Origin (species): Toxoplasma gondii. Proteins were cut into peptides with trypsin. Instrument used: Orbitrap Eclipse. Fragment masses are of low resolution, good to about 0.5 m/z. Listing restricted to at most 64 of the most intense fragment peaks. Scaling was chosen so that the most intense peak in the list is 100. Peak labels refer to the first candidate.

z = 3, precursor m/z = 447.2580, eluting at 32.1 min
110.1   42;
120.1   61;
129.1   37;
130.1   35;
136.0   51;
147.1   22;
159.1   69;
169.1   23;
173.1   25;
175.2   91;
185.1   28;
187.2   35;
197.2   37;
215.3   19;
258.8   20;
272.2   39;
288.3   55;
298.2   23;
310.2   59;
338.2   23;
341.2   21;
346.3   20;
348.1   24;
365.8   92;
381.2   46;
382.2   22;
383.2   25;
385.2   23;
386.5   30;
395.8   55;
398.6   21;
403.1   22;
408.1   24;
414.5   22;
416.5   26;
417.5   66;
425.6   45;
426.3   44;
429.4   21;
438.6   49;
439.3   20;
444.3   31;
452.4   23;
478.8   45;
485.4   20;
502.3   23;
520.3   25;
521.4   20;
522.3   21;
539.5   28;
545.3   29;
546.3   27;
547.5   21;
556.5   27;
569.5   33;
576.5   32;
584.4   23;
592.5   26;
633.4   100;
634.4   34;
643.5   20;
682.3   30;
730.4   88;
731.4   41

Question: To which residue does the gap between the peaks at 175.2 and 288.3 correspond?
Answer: The match is leucine or isoleucine (L/I): gap 113.1, residue mass 113.1.

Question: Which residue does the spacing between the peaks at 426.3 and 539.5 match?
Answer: The step is 113.2; leucine or isoleucine (L/I) has residue mass 113.1 and matches it.

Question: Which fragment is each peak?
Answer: 175.2: y1, 288.3: y2, 546.3: y4, 633.4: y5, 730.4: y6, 365.8: y6^2, 426.3: b4, 539.5: b5, 592.5: b6-H2O, 634.4: y5 M+1, 731.4: y6 M+1

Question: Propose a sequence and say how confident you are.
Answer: KTPVLAPSEELR (confidence 99%)